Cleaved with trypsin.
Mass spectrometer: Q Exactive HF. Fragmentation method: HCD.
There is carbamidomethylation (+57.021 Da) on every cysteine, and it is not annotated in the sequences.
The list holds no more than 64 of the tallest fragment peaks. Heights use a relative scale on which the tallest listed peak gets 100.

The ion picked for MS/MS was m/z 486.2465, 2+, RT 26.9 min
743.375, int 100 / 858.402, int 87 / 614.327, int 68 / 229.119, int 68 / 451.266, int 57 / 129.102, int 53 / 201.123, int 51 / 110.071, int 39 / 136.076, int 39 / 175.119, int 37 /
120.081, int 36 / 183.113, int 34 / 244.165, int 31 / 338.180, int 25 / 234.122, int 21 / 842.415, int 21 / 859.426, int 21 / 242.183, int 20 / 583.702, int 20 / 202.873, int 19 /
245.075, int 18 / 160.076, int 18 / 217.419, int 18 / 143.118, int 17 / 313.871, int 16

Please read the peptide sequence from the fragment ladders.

Neutral precursor mass: 970.478 Da, from m/z 486.2465 at charge 2+.

Start at 19.018 (water plus a proton) and follow the y series from the C-terminus:
y1 175.119: +156.101 = R
y2 338.180: +163.061 = Y
y3 451.266: +113.086 = L/I
y4 614.327: +163.061 = Y
y5 743.375: +129.048 = E
y6 858.402: +115.027 = D
From the last y ion up to MH+: 113.08 = L/I

Answer: the peptide is LDEYIYR, with calculated mass 970.476 Da. The ladders do not distinguish L from I.

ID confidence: very strong, 99%
Ion assignments: y_1 175.119; y_2 338.180; y_3 451.266; y_4 614.327; y_5 743.375; y_6 858.402; b_2 229.119; a_2 201.123; int. DE 245.075; immonium Y 136.076